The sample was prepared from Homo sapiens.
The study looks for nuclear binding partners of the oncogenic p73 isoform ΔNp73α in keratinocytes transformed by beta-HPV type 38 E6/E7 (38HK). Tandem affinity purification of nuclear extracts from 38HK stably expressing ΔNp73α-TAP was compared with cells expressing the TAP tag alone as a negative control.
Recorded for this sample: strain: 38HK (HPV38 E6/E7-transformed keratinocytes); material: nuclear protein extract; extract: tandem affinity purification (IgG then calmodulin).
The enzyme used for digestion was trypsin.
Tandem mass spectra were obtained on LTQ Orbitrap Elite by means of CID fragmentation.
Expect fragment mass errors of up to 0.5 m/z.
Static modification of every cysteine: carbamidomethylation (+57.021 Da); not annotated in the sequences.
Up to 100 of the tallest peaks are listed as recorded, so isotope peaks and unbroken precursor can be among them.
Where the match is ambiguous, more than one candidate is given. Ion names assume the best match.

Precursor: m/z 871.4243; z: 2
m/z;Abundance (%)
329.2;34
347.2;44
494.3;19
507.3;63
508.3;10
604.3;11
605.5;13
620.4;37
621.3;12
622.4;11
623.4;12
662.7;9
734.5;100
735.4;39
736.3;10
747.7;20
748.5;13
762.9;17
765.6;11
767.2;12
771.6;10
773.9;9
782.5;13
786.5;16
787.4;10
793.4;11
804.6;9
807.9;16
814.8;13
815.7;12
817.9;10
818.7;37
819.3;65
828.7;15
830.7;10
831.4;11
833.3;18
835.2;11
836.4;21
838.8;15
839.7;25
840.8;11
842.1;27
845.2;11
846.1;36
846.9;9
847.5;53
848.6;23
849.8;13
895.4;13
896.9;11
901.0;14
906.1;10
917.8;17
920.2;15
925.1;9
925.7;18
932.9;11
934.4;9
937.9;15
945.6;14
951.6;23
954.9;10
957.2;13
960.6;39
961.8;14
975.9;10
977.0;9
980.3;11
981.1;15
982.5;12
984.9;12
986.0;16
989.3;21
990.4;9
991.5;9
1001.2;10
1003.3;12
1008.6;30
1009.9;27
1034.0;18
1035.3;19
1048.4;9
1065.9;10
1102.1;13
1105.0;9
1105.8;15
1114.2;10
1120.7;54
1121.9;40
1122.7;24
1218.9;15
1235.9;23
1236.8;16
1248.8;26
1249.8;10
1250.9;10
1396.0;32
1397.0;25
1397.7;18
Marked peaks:
  507.3 y4
  620.4 y5
  734.5 y6
  847.5 y7
  960.6 y8
  1120.7 y9
  1248.8 y10
  1396.0 y11
  494.3 b4
  782.5 b6
  895.4 b7
  1008.6 b8
  1235.9 b10
  329.2 b3-H2O
  604.3 b5-H2O
  991.5 b8-NH3
  347.2 b3 or y3
  508.3 y4 13C
  621.3 y5 13C
  735.4 y6 13C
  848.6 y7 13C
  961.8 y8 13C
  1121.9 y9 13C
  1236.8 b10 13C
  1249.8 y10 13C
  1397.0 y11 13C
Peptide: CSVFQCLLNLCSLK
Confidence: high, 99%
Runners-up: nothing close
Modifications: only the fixed ones
Chemical formula: C74H124N20O22S3
Error: -1.2 ppm
Backbone bonds with an ion: 8 of 13
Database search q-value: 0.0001
Protein's organism: Homo sapiens
Residues the ladder does not order: C1-V3, C11-K14